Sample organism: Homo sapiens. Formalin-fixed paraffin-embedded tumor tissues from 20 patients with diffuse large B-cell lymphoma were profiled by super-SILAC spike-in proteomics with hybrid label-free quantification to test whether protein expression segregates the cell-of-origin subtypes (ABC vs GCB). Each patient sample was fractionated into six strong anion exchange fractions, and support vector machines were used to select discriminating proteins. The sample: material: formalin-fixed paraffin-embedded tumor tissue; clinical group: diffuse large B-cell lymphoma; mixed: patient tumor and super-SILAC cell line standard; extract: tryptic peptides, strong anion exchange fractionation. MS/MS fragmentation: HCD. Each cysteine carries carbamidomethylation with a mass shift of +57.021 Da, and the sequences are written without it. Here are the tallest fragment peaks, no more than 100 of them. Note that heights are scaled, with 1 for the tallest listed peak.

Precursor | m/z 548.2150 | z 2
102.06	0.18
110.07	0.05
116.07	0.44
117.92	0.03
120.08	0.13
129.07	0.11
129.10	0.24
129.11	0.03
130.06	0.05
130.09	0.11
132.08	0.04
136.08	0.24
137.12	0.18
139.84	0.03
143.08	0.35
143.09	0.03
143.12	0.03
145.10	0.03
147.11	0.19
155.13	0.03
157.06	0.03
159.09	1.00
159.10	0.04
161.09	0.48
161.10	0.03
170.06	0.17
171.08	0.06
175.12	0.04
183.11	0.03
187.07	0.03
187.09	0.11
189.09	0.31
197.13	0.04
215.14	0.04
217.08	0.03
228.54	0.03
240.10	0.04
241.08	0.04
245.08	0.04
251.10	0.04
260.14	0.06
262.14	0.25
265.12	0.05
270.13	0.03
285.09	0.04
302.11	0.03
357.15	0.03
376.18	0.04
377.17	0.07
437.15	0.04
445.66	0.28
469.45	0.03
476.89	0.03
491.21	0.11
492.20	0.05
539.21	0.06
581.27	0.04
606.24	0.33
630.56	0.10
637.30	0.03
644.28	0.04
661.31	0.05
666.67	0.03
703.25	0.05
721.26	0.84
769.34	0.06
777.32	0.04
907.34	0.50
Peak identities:
147.11 → y1 +K
262.14 → y2 +D
377.17 → y3 +N(deam)
492.20 → y4 +D
606.24 → y5 +N
721.26 → y6 +D
907.34 → y7 +W
189.09 → b2 +ST
129.10 → y1-H2O
130.09 → y1-NH3
703.25 → y6-H2O
445.66 → y7-NH3^2
171.08 → b2-H2O
357.15 → b3-H2O
161.09 → a2
539.21 → prec-H2O^2
302.11 → internal WD
159.09 → immonium W
Potential peptides:
* STWDNDN(deam)DK (low, 60%)
* STWDN(deam)DNDK (low, 40%)
Protein: Fibrinogen gamma chain (FGG, P02679)
Position in protein: 339-347
Species: Homo sapiens
Neutral mass: 1094.415 Da